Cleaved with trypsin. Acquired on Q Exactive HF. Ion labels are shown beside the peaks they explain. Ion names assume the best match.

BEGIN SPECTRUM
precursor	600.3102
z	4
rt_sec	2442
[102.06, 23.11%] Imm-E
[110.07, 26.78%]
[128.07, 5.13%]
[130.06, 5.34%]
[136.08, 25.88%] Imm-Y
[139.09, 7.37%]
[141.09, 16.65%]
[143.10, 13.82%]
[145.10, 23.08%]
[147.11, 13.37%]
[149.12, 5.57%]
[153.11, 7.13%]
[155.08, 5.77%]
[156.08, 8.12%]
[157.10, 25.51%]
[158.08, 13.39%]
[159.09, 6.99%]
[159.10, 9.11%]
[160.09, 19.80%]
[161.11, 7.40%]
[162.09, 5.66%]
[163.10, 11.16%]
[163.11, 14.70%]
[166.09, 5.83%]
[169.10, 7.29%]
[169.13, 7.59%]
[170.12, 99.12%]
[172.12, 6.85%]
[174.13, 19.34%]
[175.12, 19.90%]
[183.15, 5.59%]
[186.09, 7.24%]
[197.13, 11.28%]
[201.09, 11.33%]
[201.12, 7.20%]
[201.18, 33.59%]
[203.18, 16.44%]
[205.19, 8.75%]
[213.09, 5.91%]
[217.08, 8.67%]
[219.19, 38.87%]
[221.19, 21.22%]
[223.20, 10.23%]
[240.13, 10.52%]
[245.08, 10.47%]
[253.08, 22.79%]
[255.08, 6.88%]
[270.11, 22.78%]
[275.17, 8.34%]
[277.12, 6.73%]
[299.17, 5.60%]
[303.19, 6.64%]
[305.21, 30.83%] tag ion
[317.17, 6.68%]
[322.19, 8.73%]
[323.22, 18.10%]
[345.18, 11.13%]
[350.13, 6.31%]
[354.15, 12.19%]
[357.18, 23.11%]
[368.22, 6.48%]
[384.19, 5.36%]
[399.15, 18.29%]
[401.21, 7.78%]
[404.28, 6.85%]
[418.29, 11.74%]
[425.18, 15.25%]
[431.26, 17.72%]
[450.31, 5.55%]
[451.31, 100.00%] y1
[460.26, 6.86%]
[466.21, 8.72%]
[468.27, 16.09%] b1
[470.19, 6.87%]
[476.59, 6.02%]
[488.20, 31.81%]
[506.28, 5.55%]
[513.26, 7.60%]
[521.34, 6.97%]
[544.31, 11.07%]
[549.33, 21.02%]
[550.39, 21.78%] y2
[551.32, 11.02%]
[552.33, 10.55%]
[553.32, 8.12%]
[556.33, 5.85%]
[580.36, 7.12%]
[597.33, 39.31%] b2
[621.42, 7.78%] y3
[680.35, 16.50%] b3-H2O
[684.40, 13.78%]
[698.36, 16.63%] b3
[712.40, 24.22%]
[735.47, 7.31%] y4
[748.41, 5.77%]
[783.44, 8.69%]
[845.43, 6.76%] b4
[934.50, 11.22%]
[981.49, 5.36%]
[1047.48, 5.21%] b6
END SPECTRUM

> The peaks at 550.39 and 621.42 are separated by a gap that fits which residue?
The gap comes to 71.03. The residue that fits is alanine (A), residue mass 71.04.

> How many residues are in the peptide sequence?
It has 16 residues.

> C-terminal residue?
K (lysine).

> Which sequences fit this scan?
{"[iTRAQ8plex]-YETFSDTDETGLNAVK[iTRAQ8plex]": "secure, 99%"}